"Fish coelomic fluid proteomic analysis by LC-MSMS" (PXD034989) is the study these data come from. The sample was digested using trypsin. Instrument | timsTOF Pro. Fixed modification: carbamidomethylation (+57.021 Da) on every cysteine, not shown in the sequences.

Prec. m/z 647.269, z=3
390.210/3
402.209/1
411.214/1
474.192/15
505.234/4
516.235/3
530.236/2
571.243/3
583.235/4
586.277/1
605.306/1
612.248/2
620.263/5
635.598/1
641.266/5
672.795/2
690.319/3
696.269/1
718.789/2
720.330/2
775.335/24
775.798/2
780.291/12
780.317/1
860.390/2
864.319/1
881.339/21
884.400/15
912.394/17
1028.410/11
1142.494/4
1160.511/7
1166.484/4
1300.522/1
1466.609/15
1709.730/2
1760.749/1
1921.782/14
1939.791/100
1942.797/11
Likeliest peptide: SRDDPFGHFTCDDAGSR [very strong, 99%]
Mods: only the fixed ones; Elemental formula: C79H114N26O30S; Matched intensity: 83%; Backbone bonds with an ion: 9 of 16; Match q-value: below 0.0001; Source protein: Delta-like protein (LOC109102056, A0A9Q9VG47); Protein positions: 175-191; Order taken from the database: S1-D4, F6-G7, A14-R17
Fragment assignments:
390.210/3 <y4>
402.209/1 <?>
411.214/1 <?>
474.192/15 <b4>
505.234/4 <y5>
516.235/3 <?>
530.236/2 <b9²⁺>
571.243/3 <b5>
583.235/4 <y10²⁺>
586.277/1 <PFGHF internal>
605.306/1 <?>
612.248/2 <?>
620.263/5 <y6>
635.598/1 <?>
641.266/5 <p-H2O³⁺>
672.795/2 <?>
690.319/3 <?>
696.269/1 <?>
718.789/2 <?>
720.330/2 <?>
775.335/24 <b7>
775.798/2 <b13²⁺>
780.291/12 <y7>
780.317/1 <?>
860.390/2 <?>
864.319/1 <y8-NH3>
881.339/21 <y8>
884.400/15 <a8>
912.394/17 <b8>
1028.410/11 <y9>
1142.494/4 <b10-H2O>
1160.511/7 <b10>
1166.484/4 <?>
1300.522/1 <?>
1466.609/15 <y13>
1709.730/2 <?>
1760.749/1 <?>
1921.782/14 <?>
1939.791/100 <p>
1942.797/11 <?>